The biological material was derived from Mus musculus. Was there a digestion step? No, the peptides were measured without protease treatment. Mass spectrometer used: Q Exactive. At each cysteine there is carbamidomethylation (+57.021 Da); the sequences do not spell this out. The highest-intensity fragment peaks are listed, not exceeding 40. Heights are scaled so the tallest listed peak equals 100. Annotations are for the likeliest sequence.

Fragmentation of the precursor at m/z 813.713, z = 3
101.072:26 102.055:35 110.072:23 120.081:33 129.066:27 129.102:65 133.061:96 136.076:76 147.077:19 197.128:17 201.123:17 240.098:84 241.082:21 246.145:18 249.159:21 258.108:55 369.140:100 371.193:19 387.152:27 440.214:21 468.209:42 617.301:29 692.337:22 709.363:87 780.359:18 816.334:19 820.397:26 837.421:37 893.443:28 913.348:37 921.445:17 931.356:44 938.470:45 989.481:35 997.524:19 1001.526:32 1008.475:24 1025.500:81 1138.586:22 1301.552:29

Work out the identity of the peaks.
y1 +N = 133.061, y2 +I = 246.145, y6 = 709.363, y7 +Q = 837.421, y8 +T = 938.470, y9 +S = 1025.500, y10 +L = 1138.586, b2 +EQ = 258.108, b3 +E = 387.152, b11 = 1301.552, y6-17 = 692.337, y7-17 = 820.397, y8-17 = 921.445, y9-17 = 1008.475, b2-18 = 240.098, b2-17 = 241.082, b3-18 = 369.140, b4-18 = 468.209, b8-18 = 913.348, a1 = 102.055, int. LS = 201.123, int. ELQ = 371.193, Imm-Q = 101.072, Imm-Y = 136.076

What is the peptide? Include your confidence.
EQEVSDNELQELSTQGSRYIN - 99%

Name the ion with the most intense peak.
That peak, m/z 369.140, is b3-18: the first 3 residues (EQE), charge 1+ after loss of water.